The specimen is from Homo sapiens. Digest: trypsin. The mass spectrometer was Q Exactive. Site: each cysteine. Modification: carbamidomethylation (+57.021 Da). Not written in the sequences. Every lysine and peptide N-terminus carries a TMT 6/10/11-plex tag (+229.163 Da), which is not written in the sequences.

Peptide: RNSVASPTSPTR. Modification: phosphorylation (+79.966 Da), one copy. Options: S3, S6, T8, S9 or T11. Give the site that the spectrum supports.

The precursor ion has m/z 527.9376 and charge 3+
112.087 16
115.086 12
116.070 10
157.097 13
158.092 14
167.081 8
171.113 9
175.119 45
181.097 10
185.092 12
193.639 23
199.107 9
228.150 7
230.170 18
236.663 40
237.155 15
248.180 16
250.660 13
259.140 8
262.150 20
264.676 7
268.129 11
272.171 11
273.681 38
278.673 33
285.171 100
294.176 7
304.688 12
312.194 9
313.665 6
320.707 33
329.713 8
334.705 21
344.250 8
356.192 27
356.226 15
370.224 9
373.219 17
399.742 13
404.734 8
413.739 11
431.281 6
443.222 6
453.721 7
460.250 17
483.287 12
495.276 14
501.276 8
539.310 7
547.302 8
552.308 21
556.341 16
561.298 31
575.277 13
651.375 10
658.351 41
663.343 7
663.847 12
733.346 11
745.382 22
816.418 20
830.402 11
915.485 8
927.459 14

When tested against y7 at 745.382, y8 at 816.418 and y9 at 915.485, the placement at S3 holds and the placement at S6 does not. y5 at 561.298, y6 at 658.351 and y7 at 745.382 will fit S3 but will not fit T8. Placement on S3 fits y5 at 561.298, y6 at 658.351 and y7 at 745.382; placement on S9 does not. The modified residue is S3: RNS(ph)VASPTSPTR.

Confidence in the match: high
Peak assignments: b3-H3PO4++ = 285.17, y1 = 175.12, y6 = 658.35, y5 = 561.30, y3-NH3 = 356.19, b1++ = 193.64, y7 = 745.38, b4-H3PO4++ = 334.71, y8 = 816.42, tag ion = 230.17, y3 = 373.22, y4 = 460.25, imm(R-NH3) = 112.09, prec-H3PO4+++ = 495.28, y1-NH3 = 158.09, b2++ = 250.66, int SP-CO = 157.10, int SP = 185.09, b2-NH3 = 483.29, b6-H3PO4++ = 413.74, int PT-H2O = 181.10, b5-H3PO4++ = 370.22, int VA = 171.11, int PT = 199.11, y2-NH3 = 259.14, int SP-H2O = 167.08, y9 = 915.49, b6-H2O++ = 453.72, y4-NH3 = 443.22